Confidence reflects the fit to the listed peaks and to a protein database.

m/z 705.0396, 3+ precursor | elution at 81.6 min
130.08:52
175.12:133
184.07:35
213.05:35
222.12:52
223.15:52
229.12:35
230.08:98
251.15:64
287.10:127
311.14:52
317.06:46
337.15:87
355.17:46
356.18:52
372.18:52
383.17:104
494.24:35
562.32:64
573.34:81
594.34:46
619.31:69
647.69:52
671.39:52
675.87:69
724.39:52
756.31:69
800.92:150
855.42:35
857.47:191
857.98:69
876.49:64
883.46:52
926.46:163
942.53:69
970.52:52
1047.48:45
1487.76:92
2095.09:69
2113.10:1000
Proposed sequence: DNGLLLHIHRAM(diox)HAVIDR (very likely, 85%); something else (long shot, 15%)
Formula: C90H149N31O26S
Mass error: -1.9 ppm
Explained intensity: 63%
Species: Arabidopsis thaliana
Observed mass: 2112.097 Da
Fragment assignments: 175.12 (y(1)), 573.34 (y(5)), 619.31 (y(10) 2+), 675.87 (y(11) 2+), 1487.76 (y(12)), 800.92 (y(13) 2+), 857.47 (y(14) 2+), 942.53 (y(16) 2+), 230.08 (b(2)), 287.10 (b(3)), 876.49 (b(8)), 855.42 (y(7)-H2O), 926.46 (y(8)-H2O), 213.05 (b(2)-NH3), 2113.10 (precursor)

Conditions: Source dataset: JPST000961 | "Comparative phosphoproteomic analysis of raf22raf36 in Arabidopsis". The sample is from Arabidopsis thaliana. The study examines how the Raf-like kinases Raf36 and Raf22, which act downstream of SnRK2 kinases, shape abscisic acid (ABA) signalling in Arabidopsis. Phosphoproteomes of wild-type and raf22raf36-1 double mutant plants were compared to find proteins phosphorylated downstream of these kinases. Protease for the digest: trypsin. The experiment used TripleTOF 5600 as its mass spectrometer.